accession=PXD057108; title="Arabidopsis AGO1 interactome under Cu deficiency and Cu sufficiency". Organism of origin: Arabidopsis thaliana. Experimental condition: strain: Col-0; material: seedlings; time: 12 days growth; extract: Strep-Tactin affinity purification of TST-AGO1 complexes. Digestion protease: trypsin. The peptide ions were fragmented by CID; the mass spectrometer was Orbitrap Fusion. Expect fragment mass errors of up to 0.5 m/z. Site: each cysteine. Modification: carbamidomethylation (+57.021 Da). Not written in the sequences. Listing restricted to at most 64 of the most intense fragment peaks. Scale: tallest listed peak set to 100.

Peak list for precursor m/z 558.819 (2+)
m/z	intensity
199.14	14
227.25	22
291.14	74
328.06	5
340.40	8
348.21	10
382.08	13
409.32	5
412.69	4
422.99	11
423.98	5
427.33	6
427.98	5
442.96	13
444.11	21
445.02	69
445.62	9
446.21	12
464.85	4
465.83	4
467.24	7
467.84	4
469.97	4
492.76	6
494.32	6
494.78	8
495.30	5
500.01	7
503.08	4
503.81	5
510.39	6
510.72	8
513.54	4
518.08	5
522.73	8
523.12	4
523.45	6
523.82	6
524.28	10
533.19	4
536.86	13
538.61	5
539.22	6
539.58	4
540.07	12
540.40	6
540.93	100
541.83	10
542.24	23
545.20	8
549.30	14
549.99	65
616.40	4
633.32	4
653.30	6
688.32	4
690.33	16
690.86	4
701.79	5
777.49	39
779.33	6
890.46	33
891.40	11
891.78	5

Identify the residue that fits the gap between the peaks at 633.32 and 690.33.
The gap comes to 57.01. The residue that fits is glycine (G), residue mass 57.02.

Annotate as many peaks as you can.
291.14 y(3)
549.99 precursor-18^2
777.49 y(8)
890.46 y(9)
227.25 b(2)
690.33 y(7)
199.14 a(2)
891.40 y(9) isotope
340.40 b(3)
427.33 b(4)
409.32 b(4)-18
633.32 y(6)

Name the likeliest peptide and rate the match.
LLLSGDLNGSK
Probability correct: 0.99

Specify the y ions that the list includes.
y3, y6, y7, y8 and y9.

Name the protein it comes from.
J domain-containing protein (AXX17_At1g56290, A0A178W0B6), residues 28 to 38; number of other genes with the same peptide: 5.

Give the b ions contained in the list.
b2, b3 and b4.